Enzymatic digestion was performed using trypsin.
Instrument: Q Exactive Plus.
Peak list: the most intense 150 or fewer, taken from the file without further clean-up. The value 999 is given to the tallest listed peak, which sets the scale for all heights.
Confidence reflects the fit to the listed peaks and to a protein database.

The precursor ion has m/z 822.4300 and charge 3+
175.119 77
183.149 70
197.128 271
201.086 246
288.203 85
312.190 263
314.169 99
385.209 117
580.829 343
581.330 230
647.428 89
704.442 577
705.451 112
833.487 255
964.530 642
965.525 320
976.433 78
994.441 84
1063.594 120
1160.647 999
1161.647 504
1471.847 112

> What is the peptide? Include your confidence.
AELATEDYTPLTPVMEGFVILR
Confidence: high
Other possibilities: none

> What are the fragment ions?
* 1160.647 = y10
* 964.530 = y8
* 704.442 = y6
* 1161.647 = y10+i
* 580.829 = y10(2+)
* 965.525 = y8+i
* 197.128 = int PV
* 312.190 = int TPL
* 833.487 = y7
* 201.086 = b2
* 581.330 = y10(2+)+i
* 1063.594 = y9
* 385.209 = b4
* 1471.847 = y13
* 705.451 = y6+i
* 314.169 = b3
* 647.428 = y5
* 288.203 = y2
* 994.441 = b9
* 976.433 = b9-H2O
* 175.119 = y1

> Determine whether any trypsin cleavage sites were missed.
None.

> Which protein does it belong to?
26S proteasome non-ATPase regulatory subunit 2 (NEZAVI_LOCUS13276, A0A9P0MVE6), residues 854 to 875.